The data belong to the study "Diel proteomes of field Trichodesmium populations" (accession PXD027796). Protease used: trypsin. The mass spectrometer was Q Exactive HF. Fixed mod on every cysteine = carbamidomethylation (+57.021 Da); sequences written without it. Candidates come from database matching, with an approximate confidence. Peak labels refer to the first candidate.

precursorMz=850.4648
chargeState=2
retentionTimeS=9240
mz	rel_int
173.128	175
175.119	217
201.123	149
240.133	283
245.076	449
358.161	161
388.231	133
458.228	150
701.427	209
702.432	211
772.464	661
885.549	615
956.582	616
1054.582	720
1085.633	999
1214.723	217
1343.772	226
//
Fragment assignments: 175.119 (y1); 388.231 (y3); 701.427 (y6); 772.464 (y7); 885.549 (y8); 956.582 (y9); 1085.633 (y10); 245.076 (b2); 358.161 (b3); 458.228 (EKEA internal)
Best match: EDIEKEALATLVVNR 99%
Theoretical neutral mass: 1698.9152 Da
Matched intensity: 68%
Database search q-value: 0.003
Termini: one end was not made by the enzyme
Residues whose order the peaks leave open: E1-D2, E4-K5, T10-V12, V13-N14